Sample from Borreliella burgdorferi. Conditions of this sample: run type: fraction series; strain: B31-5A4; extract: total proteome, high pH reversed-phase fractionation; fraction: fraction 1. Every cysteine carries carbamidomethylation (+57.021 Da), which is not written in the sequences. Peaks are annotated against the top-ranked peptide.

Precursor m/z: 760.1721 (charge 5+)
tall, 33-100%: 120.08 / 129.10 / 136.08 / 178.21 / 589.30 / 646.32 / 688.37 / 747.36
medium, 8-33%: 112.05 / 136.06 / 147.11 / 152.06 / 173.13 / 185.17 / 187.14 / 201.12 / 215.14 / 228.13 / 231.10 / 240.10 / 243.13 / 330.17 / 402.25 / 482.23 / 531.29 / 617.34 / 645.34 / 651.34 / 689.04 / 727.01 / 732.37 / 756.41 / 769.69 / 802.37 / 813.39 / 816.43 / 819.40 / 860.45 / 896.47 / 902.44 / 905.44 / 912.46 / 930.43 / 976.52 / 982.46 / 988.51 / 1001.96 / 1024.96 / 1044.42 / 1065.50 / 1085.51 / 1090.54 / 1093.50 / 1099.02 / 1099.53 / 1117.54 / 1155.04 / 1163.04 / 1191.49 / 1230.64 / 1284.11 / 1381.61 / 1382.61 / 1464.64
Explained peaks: nothing assigned
Peptide call: unknown